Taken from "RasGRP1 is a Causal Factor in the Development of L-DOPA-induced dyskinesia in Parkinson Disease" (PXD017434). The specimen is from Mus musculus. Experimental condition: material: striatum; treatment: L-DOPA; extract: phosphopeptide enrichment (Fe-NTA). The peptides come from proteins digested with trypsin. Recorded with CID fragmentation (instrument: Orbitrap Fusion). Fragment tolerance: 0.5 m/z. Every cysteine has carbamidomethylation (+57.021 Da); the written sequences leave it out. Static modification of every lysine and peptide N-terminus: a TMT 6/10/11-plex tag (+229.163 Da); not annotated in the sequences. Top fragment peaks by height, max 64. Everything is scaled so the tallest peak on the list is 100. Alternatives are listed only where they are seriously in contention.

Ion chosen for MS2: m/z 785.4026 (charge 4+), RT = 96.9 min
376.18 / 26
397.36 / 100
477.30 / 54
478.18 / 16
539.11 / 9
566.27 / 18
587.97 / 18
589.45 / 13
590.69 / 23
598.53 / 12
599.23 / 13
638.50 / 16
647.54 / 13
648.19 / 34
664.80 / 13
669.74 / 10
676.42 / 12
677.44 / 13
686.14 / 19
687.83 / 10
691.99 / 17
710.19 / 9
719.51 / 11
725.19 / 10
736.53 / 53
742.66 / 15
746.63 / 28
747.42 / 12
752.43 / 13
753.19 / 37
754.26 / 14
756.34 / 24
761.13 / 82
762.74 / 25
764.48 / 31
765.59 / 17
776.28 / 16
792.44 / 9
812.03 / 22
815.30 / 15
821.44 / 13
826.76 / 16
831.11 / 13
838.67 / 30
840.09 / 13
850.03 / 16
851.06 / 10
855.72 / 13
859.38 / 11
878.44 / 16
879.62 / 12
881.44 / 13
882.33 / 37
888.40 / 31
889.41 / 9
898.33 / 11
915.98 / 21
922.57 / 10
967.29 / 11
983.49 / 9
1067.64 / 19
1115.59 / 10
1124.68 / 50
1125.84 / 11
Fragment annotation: 376.18 (y1 +K), 477.30 (y2 +T), 677.44 (y4 +SL), 764.48 (y5 +S), 1067.64 (y8 +TSD), 1124.68 (y20^2), 587.97 (b6^2), 397.36 (b3-H3PO4^2), 539.11 (b6-H3PO4^2), 888.40 (b21^3 or b13-H2O^2), 761.13 (prec-H3PO4^4), 478.18 (y2 iso1), 765.59 (y5 iso1)
Top hit: KHS[Phospho]PGEITGPGGHFMTSDSSLTK (highly likely)
Chemical formula: C125[13C]12H220N32[15N]3O44PS | Matched intensity: 36% | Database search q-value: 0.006 | Organism: Mus musculus | Order not fixed by the main ion series: K1-S3, P4-E6, I7-M15, T16-D18, S20-L21